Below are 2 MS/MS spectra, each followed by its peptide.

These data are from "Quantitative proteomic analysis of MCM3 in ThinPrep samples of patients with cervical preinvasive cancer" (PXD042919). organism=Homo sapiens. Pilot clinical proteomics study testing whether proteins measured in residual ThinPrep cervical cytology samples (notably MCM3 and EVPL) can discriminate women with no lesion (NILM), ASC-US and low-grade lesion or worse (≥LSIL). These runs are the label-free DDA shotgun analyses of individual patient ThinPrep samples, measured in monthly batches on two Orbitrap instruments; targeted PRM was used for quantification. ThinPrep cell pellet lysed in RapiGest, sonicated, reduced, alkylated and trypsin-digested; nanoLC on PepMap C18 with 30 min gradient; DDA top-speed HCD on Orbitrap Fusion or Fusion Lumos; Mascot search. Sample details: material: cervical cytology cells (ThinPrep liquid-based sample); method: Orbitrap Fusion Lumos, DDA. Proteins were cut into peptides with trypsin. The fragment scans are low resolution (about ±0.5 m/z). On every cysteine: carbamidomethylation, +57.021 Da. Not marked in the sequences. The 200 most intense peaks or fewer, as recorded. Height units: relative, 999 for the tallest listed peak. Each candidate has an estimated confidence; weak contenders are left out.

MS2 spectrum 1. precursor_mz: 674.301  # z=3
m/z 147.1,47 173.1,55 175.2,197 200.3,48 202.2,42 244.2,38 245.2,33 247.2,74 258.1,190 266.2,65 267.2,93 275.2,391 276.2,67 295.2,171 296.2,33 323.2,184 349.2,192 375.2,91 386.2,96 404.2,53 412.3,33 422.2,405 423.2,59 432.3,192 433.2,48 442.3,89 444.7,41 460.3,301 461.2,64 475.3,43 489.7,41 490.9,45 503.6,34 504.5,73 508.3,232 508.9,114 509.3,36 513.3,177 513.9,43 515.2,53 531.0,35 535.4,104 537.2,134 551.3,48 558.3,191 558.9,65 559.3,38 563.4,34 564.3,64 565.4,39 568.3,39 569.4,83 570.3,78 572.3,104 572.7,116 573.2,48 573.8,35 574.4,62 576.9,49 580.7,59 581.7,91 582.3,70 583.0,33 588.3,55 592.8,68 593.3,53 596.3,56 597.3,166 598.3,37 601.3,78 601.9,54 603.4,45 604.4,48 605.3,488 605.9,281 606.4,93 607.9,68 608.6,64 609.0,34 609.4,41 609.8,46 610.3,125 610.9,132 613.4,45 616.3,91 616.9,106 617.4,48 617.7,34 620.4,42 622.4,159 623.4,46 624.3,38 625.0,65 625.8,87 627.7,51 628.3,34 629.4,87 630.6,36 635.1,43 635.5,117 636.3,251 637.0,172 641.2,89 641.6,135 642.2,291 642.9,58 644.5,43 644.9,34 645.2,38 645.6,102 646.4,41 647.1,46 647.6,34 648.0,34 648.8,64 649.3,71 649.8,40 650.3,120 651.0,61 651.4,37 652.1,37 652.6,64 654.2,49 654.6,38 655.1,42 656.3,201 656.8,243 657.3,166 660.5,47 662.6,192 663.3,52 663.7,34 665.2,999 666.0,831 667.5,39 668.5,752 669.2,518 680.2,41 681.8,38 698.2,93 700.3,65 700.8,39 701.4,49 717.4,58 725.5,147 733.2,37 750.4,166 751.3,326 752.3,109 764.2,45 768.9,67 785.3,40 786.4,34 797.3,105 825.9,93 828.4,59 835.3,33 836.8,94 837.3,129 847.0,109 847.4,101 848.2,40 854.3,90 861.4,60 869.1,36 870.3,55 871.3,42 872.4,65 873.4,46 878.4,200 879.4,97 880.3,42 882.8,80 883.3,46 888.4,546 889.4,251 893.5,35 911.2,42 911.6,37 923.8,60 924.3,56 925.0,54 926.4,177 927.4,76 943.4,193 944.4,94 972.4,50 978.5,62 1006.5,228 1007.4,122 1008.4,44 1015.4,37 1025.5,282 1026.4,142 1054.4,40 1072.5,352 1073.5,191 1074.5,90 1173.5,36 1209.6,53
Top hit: SSAGERHGSHHQQSADSSR (confidence 99%)
Formula: C77H121N33O32
Share of listed intensity explained: 18%
Residues the ladder does not order: S1-A3, G4-R6, G8-H10, A15-D16, S17-R19
Peak labels: 668.5 is precursor-H2O^3, 888.4 is y(16)^2, 275.2 is a(4), 636.3 is b(12)^2, 508.3 is y(9)^2, 1006.5 is b(10), 878.4 is y(8), 349.2 is y(3), 750.4 is y(7), 622.4 is y(6), 725.5 is b(7), 1007.4 is b(10) 13C, 572.3 is b(11)^2, 535.4 is y(5), 879.4 is y(8) 13C, 588.3 is b(6), 147.1 is a(2), 623.4 is y(6) 13C, 1015.4 is y(9)

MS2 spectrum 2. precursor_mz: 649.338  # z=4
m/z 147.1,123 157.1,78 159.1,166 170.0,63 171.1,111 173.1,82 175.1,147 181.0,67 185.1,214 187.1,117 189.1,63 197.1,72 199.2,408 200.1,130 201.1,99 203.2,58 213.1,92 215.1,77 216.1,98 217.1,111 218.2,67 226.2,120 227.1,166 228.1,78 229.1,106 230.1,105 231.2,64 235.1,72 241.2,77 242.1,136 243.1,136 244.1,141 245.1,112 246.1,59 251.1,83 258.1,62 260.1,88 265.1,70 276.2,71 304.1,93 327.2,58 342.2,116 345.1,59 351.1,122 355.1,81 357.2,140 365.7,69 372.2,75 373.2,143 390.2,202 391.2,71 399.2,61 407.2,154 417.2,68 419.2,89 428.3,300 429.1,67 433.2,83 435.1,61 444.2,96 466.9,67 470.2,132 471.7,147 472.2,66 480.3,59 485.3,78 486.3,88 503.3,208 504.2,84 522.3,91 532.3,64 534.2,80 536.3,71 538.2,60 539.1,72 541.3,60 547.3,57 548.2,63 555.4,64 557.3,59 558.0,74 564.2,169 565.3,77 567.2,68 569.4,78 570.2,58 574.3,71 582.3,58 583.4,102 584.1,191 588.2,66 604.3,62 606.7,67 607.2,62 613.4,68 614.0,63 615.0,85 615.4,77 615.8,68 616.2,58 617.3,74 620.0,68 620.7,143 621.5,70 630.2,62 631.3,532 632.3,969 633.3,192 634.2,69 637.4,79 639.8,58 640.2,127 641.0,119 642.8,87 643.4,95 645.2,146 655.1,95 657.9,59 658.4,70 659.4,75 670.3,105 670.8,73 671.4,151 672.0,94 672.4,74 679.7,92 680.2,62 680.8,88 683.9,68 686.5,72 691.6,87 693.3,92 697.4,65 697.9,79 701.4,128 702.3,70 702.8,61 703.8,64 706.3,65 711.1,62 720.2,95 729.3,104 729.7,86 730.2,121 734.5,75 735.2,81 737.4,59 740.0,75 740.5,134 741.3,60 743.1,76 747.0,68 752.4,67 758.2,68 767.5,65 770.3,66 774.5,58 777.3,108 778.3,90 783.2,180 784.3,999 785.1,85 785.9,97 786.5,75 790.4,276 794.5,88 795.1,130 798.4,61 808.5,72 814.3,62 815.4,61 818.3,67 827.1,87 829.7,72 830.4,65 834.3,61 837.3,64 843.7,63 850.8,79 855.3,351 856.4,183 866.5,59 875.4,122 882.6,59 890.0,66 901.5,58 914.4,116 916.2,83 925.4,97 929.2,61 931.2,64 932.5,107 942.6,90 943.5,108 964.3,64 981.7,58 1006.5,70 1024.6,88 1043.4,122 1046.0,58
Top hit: IIDKISPEKLVEWTSPGHMEER (confidence 99%)
Formula: C115H184N30O36S
Share of listed intensity explained: 26%
Residues the ladder does not order: E8-K9, E12-W13, P16-G17
Peak labels: 784.3 is y(20)-H2O^3, 632.3 is b(17)^3, 199.2 is a(2), 855.3 is y(7), 428.3 is y(7)^2, 856.4 is y(7) 13C, 564.2 is y(4), 159.1 is imm. W, 227.1 is b(2), 175.1 is y(1), 470.2 is b(4), 701.4 is y(5), 1043.4 is y(9), 914.4 is y(15)^2, 342.2 is b(3), 670.3 is b(6), 729.3 is y(12)^2, 583.4 is b(5), 785.9 is y(13)^2, 304.1 is y(2), 679.7 is y(11)^2, 942.6 is y(8), 1024.6 is b(9), 827.1 is b(14)^2, 433.2 is y(3), 702.3 is y(5) 13C